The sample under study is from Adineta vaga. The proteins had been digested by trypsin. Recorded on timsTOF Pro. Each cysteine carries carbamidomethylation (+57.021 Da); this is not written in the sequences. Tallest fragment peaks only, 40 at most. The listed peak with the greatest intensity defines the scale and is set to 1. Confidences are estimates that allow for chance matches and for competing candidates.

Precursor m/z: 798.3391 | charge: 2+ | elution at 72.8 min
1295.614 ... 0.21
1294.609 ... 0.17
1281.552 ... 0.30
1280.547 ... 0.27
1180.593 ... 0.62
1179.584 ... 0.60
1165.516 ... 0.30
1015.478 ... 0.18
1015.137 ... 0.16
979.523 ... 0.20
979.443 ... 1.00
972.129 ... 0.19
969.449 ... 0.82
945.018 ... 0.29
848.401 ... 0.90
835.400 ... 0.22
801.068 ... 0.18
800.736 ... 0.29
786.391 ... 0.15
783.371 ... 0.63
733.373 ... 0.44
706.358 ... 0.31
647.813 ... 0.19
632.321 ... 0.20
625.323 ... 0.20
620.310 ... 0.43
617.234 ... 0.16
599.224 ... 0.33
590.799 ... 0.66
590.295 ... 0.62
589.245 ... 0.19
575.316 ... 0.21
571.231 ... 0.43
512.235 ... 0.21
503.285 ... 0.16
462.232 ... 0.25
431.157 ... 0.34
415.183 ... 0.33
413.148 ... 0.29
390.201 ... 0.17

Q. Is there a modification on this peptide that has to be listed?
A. No reportable modification.

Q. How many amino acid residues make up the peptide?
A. It has 12 residues.

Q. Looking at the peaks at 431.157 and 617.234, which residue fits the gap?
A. Difference 186.077, in line with tryptophan (W) (residue mass 186.079).

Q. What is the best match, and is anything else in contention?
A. EWDWMDTELDQK
How sure: 0.99

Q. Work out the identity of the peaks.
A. 390.201 (y3); 503.285 (y4); 632.321 (y5); 733.373 (y6); 848.401 (y7); 979.443 (y8); 1165.516 (y9); 1280.547 (y10); 431.157 (b3); 617.234 (b4); 413.148 (b3-H2O); 599.224 (b4-H2O); 589.245 (a4); 1281.552 (y10+i)
Apparently also in the isolation window: ADLDPIWYCEIAK (2+), giving 415.183 (b4); 512.235 (b5); 620.310 (y5); 625.323 (b6); 783.371 (y6); 969.449 (y7); 1179.584 (y9); 1294.609 (y10)